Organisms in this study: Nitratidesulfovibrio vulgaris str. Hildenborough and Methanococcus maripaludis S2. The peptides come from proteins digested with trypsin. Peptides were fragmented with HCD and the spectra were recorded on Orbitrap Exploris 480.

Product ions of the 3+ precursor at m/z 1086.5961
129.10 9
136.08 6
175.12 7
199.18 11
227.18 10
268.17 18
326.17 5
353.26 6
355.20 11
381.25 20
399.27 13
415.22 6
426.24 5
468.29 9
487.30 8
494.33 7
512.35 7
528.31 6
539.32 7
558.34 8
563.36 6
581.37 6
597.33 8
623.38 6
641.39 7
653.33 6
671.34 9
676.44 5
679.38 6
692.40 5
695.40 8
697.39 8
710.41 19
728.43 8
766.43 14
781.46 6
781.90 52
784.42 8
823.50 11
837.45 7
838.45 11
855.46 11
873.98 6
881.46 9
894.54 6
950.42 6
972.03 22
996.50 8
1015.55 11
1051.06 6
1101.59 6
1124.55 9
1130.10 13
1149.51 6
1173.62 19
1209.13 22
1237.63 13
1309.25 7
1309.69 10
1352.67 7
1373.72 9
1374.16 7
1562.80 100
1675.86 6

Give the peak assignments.
- y1, 175.12
- y4, 487.30
- y5, 558.34
- y6, 695.40
- y7, 766.43
- y8, 881.46
- y9, 996.50
- y10, 1124.55
- y11, 1237.63
- y12, 1352.67
- y14, 1562.80
- y14²⁺, 781.90
- y15²⁺, 838.45
- y16²⁺, 873.98
- y18²⁺, 972.03
- y19²⁺, 1015.55
- y20²⁺, 1051.06
- y21²⁺, 1101.59
- y22²⁺, 1130.10
- y23²⁺, 1173.62
- y24²⁺, 1209.13
- y27²⁺, 1373.72
- b2, 227.18
- b4, 399.27
- b5, 512.35
- b6, 641.39
- b7, 728.43
- b4-H2O, 381.25
- b5-H2O, 494.33
- b6-H2O, 623.38
- b7-H2O, 710.41
- b8-H2O, 823.50
- b9-H2O, 894.54
- a2, 199.18
- internal PVA, 268.17
- internal PLD, 326.17
- internal ASPV, 355.20
- internal ATLE, 415.22

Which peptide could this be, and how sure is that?
LLATLESIASGTASPVAIPLDLQDDAHAALQR (99%)